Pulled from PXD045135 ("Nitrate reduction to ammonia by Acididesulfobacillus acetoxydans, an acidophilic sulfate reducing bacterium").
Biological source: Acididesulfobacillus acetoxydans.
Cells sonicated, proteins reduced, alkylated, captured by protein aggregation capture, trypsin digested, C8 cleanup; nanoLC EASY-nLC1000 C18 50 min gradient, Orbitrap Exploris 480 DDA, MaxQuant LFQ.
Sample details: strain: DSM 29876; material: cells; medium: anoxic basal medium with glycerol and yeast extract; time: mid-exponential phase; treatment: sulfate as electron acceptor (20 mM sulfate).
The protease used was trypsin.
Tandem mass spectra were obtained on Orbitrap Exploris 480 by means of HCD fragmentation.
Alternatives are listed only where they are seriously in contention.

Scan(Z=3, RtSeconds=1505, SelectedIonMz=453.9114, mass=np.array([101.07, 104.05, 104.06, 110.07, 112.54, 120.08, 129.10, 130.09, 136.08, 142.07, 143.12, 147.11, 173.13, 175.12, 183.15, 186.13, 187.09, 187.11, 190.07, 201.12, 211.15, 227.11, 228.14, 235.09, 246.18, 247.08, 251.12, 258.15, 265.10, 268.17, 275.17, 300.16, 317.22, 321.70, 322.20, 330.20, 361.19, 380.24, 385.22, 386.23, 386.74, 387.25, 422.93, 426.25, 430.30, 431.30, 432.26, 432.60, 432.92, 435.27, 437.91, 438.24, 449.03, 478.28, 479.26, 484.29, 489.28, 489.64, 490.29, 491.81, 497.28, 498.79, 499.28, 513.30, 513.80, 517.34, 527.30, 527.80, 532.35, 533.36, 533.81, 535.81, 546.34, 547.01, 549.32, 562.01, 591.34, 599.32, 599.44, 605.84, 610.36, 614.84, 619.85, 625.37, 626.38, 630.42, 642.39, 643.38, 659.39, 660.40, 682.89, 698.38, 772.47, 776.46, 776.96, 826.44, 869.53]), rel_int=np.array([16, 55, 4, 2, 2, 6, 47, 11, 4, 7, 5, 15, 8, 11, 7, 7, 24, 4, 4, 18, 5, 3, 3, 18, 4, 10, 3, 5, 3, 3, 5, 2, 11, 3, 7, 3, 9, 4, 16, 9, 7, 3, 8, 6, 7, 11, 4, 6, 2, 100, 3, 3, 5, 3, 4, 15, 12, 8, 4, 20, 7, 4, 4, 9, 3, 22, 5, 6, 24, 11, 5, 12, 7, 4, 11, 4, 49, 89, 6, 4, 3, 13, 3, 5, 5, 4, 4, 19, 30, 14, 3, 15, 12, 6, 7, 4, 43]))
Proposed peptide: MMDLPLGIKGER, confident, 99%
Formula: C58H102N16O17S2
Theoretical neutral mass: 1358.7050 Da
Precursor error: +5.4 ppm
Explained intensity: 32%
Cleavages seen: 9 of 11
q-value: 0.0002
Source protein: Thioesterase superfamily (DEACI_1716, A0A8S0VWN6)
Position in protein: 1-12
Neutral mass: 1358.712 Da
Fragment matches:
m/z 104.05: immonium M
m/z 175.12: y1
m/z 235.09: a2
m/z 268.17: int(PLG)
m/z 330.20: y6(2+)
m/z 361.19: y3
m/z 386.74: y7(2+)
m/z 435.27: y8(2+)
m/z 489.28: y4
m/z 491.81: y9(2+)
m/z 549.32: y10(2+)
m/z 605.84: y11-H2O(2+)
m/z 614.84: y11(2+)
m/z 659.39: y6
m/z 772.47: y7
m/z 869.53: y8
Apparently also in the isolation window: RIDVDVQTGKVK/3 at m/z 453.27, with y1 147.11, y2 246.18, b3 385.22, y4 431.30, b4 484.29, y5 532.35, b5 599.32